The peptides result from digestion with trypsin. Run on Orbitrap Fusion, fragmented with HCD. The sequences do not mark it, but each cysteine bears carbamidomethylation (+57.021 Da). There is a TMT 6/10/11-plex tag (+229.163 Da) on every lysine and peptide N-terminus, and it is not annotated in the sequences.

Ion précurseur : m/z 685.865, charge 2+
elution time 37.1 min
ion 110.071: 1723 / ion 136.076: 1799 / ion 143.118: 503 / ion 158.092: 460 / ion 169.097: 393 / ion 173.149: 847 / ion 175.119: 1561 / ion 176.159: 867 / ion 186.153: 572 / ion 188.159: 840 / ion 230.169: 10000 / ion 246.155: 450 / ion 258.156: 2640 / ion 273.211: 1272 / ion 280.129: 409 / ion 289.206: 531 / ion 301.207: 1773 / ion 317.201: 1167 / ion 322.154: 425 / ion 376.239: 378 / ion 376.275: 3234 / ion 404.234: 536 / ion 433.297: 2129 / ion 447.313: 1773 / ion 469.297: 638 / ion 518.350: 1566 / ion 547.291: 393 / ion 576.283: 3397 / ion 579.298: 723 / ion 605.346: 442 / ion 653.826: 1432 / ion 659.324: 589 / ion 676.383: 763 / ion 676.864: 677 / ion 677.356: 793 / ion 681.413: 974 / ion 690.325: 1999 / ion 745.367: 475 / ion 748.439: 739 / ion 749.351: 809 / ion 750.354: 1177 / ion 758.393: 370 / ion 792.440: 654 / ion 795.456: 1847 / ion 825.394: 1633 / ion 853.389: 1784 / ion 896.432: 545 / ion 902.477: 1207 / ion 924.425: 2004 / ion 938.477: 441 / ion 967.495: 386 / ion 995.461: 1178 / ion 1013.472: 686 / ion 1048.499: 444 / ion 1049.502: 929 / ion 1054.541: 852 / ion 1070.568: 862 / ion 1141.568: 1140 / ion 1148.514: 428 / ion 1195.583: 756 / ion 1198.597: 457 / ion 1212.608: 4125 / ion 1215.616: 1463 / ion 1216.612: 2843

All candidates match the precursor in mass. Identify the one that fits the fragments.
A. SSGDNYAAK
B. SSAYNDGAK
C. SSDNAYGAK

Option A. Matched b and y ion counts: 13 for A, 8 for B and 8 for C.

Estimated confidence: high, 90%
Marked peaks: 136.076 is immonium Y, 230.169 is intact tag, 289.206 is a1, 317.201 is b1, 376.239 is a2, 376.275 is y1, 404.234 is b2, 447.313 is y2, 518.350 is y3, 576.283 is b4, 676.864 is precursor-H2O++, 677.356 is precursor-NH3++, 681.413 is y4, 690.325 is b5, 795.456 is y5, 825.394 is a6, 853.389 is b6, 896.432 is a7, 924.425 is b7, 995.461 is b8, 1054.541 is y8